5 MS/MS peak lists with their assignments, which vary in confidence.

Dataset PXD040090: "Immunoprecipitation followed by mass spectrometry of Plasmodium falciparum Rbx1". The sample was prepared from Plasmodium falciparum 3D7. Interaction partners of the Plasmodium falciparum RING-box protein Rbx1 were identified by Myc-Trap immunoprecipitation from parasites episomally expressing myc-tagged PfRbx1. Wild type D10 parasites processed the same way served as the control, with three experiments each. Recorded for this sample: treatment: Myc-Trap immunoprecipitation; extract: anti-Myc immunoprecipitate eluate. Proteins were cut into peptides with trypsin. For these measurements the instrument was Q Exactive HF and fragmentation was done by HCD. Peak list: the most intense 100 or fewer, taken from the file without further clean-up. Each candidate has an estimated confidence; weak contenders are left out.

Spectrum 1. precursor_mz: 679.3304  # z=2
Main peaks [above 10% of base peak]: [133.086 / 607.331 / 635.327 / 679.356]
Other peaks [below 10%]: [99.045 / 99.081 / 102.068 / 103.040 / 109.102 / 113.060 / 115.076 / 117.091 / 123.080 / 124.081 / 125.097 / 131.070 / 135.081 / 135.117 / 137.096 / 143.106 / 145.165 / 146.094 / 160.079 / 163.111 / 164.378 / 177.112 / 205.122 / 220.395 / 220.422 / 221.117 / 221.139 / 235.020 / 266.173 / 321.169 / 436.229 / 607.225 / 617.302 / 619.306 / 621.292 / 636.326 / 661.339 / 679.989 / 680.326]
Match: unknown
Precursor neutral mass: 1356.646 Da

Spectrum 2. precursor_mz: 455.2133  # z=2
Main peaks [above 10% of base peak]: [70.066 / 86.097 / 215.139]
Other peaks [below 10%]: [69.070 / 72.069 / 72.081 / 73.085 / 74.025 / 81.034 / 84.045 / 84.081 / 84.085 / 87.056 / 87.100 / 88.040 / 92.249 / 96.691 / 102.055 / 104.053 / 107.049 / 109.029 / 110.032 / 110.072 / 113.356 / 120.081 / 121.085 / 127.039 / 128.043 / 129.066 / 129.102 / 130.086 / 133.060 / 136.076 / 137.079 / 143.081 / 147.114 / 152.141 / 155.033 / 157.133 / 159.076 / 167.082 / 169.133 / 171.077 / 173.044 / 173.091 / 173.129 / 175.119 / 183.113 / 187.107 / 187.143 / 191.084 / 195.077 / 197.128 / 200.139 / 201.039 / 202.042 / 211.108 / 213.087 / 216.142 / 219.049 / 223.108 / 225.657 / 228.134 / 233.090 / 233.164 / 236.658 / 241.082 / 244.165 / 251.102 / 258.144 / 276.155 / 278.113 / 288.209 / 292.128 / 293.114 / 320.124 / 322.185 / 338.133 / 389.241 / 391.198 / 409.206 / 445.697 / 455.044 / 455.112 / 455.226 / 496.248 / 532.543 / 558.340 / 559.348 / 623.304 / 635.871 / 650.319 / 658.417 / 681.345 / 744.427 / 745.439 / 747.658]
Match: no peptide assigned
Precursor neutral mass: 908.412 Da

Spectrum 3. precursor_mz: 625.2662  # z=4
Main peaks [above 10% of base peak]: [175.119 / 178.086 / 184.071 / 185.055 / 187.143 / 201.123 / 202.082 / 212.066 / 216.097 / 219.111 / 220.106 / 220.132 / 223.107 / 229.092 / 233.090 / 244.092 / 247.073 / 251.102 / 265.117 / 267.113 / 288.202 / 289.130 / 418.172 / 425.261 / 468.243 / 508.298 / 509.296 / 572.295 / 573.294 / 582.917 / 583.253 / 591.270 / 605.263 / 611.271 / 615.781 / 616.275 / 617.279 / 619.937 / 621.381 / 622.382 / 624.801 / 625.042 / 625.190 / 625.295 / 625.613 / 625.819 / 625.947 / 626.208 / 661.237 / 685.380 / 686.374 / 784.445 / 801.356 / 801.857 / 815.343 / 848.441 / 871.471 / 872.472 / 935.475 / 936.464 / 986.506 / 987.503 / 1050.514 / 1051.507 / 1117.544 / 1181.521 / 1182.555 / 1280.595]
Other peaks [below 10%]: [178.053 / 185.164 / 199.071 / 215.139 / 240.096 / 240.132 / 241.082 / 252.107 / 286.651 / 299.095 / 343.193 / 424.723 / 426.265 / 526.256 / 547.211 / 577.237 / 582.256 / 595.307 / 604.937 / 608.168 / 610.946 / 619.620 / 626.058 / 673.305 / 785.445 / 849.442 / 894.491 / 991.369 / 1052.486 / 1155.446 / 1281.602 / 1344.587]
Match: YSNNEEC[Carbamidomethyl]KEYMDSYLM[Oxidation]HLR
Estimated confidence: 0.99
Lower-ranked matches: none
Modifications: carbamidomethylation on C7 and oxidation on M16; Theoretical neutral mass: 2497.0348 Da; Error: +0.3 ppm; Precursor neutral mass: 2497.036 Da; Stretches of unproven order: Y1-S2, N3-Y10, M11-D12
Marked peaks:
y1	175.12
a2	223.11
b2-H2O	233.09
b2	251.10
b2 iso1	252.11
y4^2	286.65
y2	288.20
y5^2	343.19
int EC[Carbamidomethyl]K	418.17
y6^2	424.72
y3	425.26
y3 iso1	426.27
y7^2	468.24
y4-CH4SO	508.30
y4	572.30
y4 iso1	573.29
y9^2	591.27
y5-CH4SO	621.38
y5-CH4SO iso1	622.38
y5	685.38
y6-CH4SO	784.45
y6-CH4SO iso1	785.45
y6	848.44
y6 iso1	849.44
y7-CH4SO	871.47
y7-CH4SO iso1	872.47
y7	935.48
y8-CH4SO	986.51
y8-CH4SO iso1	987.50
y9-CH4SO	1117.54

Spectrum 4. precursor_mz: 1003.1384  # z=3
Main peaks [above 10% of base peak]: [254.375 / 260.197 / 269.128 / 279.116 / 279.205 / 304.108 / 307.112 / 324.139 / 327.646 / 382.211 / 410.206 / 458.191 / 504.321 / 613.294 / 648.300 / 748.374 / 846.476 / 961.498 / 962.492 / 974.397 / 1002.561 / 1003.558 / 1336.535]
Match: no confident match
Precursor neutral mass: 3006.393 Da

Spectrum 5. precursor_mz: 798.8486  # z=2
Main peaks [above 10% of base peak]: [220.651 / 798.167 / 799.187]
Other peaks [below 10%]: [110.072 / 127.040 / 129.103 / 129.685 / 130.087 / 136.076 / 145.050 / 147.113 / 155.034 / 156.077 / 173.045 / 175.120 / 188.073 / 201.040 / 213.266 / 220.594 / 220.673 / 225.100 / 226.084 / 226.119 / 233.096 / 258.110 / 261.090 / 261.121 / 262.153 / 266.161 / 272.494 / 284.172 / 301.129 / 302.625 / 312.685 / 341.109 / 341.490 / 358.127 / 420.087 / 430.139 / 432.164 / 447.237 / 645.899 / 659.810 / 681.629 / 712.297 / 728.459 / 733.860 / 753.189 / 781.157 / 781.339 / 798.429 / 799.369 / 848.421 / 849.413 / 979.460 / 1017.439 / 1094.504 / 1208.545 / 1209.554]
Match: MEQNDMSNSLYHK
Estimated confidence: 0.90
Lower-ranked matches: none
Modifications: none; Theoretical neutral mass: 1595.6708 Da; Error: +7.4 ppm; Precursor neutral mass: 1595.683 Da; Stretches of unproven order: M1-E2, S7-L10
Marked peaks:
immonium H	110.07
y1-H2O	129.10
y1-NH3	130.09
immonium Y	136.08
y1	147.11
a2	233.10
b2	261.09
y2-H2O	266.16
y2	284.17
y3	447.24
y7	848.42
y8	979.46
y9	1094.50
y10	1208.55
y10 iso1	1209.55